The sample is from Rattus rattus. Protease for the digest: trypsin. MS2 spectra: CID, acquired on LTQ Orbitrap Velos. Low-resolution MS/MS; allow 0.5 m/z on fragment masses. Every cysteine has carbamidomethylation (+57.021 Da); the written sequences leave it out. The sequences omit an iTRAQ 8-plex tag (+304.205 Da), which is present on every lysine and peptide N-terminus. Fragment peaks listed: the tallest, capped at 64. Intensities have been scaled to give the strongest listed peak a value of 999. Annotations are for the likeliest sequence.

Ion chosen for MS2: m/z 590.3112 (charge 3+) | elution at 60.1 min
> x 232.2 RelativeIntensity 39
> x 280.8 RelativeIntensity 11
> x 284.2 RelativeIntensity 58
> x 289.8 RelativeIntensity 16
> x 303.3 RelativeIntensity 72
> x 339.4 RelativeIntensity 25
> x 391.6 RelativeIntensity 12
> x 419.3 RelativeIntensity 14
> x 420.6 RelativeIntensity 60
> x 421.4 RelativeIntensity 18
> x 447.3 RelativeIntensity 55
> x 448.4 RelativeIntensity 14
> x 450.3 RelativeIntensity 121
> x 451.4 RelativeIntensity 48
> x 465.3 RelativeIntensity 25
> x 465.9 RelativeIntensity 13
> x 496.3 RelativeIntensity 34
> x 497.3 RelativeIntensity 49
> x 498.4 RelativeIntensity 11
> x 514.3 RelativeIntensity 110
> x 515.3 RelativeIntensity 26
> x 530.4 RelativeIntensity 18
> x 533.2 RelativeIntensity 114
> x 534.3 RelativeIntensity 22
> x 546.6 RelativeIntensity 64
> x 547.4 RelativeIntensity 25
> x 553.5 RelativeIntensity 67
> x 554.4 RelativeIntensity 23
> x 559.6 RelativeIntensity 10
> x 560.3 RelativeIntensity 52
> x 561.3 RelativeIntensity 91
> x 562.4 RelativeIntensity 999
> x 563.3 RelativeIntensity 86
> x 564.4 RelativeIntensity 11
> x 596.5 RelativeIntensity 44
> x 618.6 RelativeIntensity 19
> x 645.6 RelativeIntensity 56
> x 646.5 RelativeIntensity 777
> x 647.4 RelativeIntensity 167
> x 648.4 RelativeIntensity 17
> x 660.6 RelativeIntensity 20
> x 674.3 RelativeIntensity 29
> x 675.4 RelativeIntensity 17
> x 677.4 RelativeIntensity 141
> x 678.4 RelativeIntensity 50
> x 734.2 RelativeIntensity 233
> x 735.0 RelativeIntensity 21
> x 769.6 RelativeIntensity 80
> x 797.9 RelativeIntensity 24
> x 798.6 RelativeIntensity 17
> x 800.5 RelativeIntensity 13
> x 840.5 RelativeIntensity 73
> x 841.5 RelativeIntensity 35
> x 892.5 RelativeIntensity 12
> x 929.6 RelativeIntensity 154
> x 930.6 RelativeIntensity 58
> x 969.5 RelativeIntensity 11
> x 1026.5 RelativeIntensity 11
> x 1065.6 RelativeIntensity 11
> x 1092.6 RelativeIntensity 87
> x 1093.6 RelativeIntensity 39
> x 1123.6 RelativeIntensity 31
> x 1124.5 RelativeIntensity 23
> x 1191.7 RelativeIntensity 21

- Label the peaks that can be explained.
  y2 = 232.2, y3 = 303.3, y6^2 = 339.4, y4 = 450.3, y4 13C = 451.4, b6^2 = 465.3, b2 = 533.2, b2 13C = 534.3, y5-H2O = 560.3, y5-NH3 = 561.3, y10^2 = 562.4, b8^2 = 596.5, b3 = 646.5, b3 13C = 647.4, y6 = 677.4, y6 13C = 678.4, b10^2 = 734.2, b11^2 = 769.6, b12^2 = 797.9, b5 = 800.5, y7 = 840.5, y7 13C = 841.5, b6 = 929.6, b6 13C = 930.6, y8 = 969.5, y9 = 1026.5, b7 = 1092.6, b7 13C = 1093.6, y10 = 1123.6, y10 13C = 1124.5, b8 = 1191.7

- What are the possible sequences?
  1. DLLPGEYVQM[+15.9949]AGR: confident, 99%